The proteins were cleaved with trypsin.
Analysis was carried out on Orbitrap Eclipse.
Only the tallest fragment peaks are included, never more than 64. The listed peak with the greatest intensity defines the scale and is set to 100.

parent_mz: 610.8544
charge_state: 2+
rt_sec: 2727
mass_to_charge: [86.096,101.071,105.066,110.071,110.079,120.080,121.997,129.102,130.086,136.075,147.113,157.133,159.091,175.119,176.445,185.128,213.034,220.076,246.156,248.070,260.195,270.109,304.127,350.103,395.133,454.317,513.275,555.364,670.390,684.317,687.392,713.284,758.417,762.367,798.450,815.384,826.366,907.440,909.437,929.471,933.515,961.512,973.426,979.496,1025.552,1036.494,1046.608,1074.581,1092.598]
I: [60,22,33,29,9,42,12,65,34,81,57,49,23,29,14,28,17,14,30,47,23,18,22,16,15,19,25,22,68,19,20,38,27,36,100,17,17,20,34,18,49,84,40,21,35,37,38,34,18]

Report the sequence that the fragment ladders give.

Given a precursor m/z of 610.8544 and a charge of 2+, the neutral mass equals 1219.694 Da.

From the N-terminus, the b series, with one proton (1.007) as its origin:
b 454.317: +453.310 = a gap, left open
b 555.364: +101.047 = T
b 670.390: +115.026 = D
b 798.450: +128.060 = Q
b 961.512: +163.062 = Y
b 1074.581: +113.069 = L/I
Subtracting water and the last b ion from MH+: 128.11 = K

Together the steps give <gap 453.310>TDQYLK, with each open stretch written as its mass. Any L could be I.

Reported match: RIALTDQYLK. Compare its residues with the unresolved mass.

RIAL accounts for the 453.310 gap (calc. 453.306).
The peptide's calculated mass is 1219.692 Da.

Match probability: 99%
Annotation: 86.096 -> Imm-L/I; 101.071 -> Imm-Q; 129.102 -> y1-H2O+; 130.086 -> y1-NH3+; 136.075 -> Imm-Y; 147.113 -> y1+; 157.133 -> IA-CO internal; 185.128 -> IA internal; 260.195 -> y2+; 454.317 -> b4+; 555.364 -> b5+; 670.390 -> b6+; 798.450 -> b7+; 933.515 -> y8-H2O+; 961.512 -> b8+; 1046.608 -> y9-H2O+; 1074.581 -> b9+